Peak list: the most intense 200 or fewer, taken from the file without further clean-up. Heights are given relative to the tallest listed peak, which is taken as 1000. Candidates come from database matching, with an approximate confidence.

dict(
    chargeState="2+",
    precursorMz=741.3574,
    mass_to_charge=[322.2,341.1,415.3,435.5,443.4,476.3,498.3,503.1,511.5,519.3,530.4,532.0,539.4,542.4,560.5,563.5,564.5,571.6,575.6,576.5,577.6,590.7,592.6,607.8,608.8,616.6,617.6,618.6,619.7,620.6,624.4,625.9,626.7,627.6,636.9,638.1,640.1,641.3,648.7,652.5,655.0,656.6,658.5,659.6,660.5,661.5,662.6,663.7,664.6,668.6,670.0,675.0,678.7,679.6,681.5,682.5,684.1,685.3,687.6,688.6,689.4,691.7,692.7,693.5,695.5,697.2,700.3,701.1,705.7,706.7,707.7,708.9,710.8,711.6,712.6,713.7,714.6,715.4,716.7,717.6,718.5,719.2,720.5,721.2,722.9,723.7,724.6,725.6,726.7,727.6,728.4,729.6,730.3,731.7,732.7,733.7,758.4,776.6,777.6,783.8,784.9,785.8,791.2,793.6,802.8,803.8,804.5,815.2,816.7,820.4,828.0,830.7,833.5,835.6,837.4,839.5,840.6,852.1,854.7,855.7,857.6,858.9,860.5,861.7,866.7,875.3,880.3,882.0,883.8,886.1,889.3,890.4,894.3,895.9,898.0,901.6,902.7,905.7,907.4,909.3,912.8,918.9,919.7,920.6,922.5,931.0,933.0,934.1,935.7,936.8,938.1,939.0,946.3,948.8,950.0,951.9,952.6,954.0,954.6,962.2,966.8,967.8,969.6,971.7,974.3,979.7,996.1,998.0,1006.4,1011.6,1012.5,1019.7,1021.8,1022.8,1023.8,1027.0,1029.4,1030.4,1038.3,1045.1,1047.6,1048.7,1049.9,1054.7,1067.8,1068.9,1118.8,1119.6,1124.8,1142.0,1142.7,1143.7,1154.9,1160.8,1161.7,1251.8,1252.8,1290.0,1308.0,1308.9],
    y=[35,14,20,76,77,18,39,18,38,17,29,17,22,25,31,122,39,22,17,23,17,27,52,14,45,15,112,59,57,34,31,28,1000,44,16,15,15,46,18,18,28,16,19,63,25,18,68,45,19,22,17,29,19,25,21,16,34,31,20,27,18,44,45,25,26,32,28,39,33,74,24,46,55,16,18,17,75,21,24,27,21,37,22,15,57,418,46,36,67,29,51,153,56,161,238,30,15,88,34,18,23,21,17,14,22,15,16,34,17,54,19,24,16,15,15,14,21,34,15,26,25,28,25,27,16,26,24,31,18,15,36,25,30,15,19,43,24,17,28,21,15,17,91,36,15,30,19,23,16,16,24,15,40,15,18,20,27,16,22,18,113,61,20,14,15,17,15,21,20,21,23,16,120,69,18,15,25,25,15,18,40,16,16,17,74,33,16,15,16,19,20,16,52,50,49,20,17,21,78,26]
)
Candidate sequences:
  DDPSTW[Trp->Kynurenin]NVQLFR (confidence 90%)
Mods: oxidation to kynurenine on W6
Monoisotopic mass: 1480.6947 Da
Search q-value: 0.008
Neutral mass: 1480.700 Da
Residues the ladder does not order: F11-R12
Marked peaks:
- 435.5: y3
- 563.5: y4
- 662.6: y5
- 776.6: y6
- 966.8: y7
- 1067.8: y8
- 1154.9: y9
- 626.7: y10^2+
- 415.3: b4
- 919.7: b8
- 1047.6: b9
- 1160.8: b10
- 617.6: y10-H2O^2+
- 732.7: precursor-H2O^2+
- 564.5: y4 M+1
- 777.6: y6 M+1
- 920.6: b8 M+1
- 967.8: y7 M+1
- 1048.7: b9 M+1
- 1068.9: y8 M+1

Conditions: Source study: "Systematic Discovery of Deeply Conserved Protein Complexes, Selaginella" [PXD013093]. The sample material stems from Selaginella moellendorffii. Conditions of this sample: run type: fraction series; material: green tissue; extract: native protein extract, size exclusion chromatography; fraction: SEC fraction 05. Protein cleavage by trypsin. Analysis was carried out on Orbitrap Fusion Lumos. The fragment scans are low resolution (about ±0.5 m/z).